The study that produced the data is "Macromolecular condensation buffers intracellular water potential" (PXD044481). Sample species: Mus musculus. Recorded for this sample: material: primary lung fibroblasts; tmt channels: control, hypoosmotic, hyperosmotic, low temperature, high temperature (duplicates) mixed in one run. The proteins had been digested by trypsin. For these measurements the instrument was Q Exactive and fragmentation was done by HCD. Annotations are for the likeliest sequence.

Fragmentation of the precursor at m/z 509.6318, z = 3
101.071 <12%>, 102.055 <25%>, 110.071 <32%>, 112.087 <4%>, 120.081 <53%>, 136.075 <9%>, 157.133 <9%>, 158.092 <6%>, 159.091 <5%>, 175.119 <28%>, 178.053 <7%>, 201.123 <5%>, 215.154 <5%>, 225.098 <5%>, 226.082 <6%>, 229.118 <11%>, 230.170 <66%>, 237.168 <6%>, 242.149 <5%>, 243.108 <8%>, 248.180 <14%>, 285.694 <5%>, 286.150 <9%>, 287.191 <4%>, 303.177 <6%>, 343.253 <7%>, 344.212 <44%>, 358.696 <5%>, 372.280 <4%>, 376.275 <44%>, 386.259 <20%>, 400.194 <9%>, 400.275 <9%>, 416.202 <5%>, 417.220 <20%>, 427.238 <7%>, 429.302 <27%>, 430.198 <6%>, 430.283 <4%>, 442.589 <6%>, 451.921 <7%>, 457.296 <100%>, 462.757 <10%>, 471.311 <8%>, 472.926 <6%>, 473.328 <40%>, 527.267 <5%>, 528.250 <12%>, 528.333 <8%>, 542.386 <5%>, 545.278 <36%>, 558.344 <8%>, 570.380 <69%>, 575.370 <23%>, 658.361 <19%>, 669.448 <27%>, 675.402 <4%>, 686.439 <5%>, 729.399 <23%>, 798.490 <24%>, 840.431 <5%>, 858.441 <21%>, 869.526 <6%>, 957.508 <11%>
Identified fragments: y1 +R = 175.119; y2 +Q = 303.177; y3 +N = 417.220; y4 +Q = 545.278; y5 +L = 658.361; y6 +A = 729.399; y7 +E = 858.441; y8 +V = 957.508; b1 +[TMT6plex]-N = 344.212; b2 +I = 457.296; b3 +I = 570.380; b4 +V = 669.448; b5 +E = 798.490; b6 +A = 869.526; y1-NH3 = 158.092; y2-NH3 = 286.150; y3-NH3 = 400.194; y4-H2O = 527.267; y4-NH3 = 528.250; y7-H2O = 840.431; a2 = 429.302; a3 = 542.386; internal VE-CO = 201.123; internal VE = 229.118; internal LQ = 242.149; internal QN = 243.108; imm Q = 101.071; imm E = 102.055; imm R-NH3 = 112.087; cleaved tag = 230.170
Top hit: [TMT6plex]-NIIVEALQNQR (secure)
Molecular formula: C63[13C]4H116N19[15N]O20
Calculated monoisotopic mass: 1525.8779 Da
Explained intensity: 62%
Bond coverage: 10 of 10
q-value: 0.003
Species: Mus musculus
Order not fixed by the main ion series: none